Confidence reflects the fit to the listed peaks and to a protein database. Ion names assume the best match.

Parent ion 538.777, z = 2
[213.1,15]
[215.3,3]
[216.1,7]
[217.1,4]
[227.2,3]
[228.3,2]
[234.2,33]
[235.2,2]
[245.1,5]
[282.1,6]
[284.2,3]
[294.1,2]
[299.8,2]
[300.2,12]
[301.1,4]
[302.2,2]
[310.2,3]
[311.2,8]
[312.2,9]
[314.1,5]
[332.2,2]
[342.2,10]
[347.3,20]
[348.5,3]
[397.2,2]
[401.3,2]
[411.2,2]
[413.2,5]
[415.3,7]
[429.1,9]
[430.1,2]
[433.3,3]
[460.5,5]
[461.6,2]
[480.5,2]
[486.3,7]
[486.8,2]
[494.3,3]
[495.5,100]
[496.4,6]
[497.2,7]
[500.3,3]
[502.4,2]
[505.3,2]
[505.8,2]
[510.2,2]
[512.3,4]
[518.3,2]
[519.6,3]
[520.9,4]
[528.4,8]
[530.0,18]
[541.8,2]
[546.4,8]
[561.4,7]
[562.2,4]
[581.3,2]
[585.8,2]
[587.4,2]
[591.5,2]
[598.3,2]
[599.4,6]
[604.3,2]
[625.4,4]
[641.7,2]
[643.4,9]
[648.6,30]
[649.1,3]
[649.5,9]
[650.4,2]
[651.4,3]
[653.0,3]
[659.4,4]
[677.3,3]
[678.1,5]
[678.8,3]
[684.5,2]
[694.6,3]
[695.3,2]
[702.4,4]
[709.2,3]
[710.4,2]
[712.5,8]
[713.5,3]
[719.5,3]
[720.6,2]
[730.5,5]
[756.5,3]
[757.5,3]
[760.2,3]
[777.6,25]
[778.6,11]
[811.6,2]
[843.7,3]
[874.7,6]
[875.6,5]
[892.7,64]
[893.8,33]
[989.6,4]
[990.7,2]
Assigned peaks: 495.5 y9++, 892.7 y8, 893.8 y8 M+1, 234.2 y2, 648.6 y6, 777.6 y7, 347.3 y3, 530.0 prec-H2O++, 300.2 b3, 778.6 y7 M+1, 429.1 b4, 561.4 y5, 282.1 b3-H2O, 730.5 b7, 989.6 y9, 411.2 b4-H2O, 430.1 b4 M+1, 401.3 a4, 990.7 y9 M+1
Possible peptides:
- SPDESTIISK: confident
Chemical formula: C45H77N11O19 | Monoisotopic mass: 1075.5397 Da | Share of listed intensity explained: 55% | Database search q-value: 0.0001 | Measured neutral mass: 1075.539 Da | Residues whose order the peaks leave open: T6-I7, S9-K10

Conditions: The origin of the sample is Arabidopsis thaliana. The sample: genotype: DCS4 overexpression (Flag tag); treatment: immunoprecipitation bait DCS4 (Flag tag). Protease: trypsin. The instrument in this experiment was Orbitrap Fusion; ions were fragmented by HCD. The fragment scans are low resolution (about ±0.5 m/z).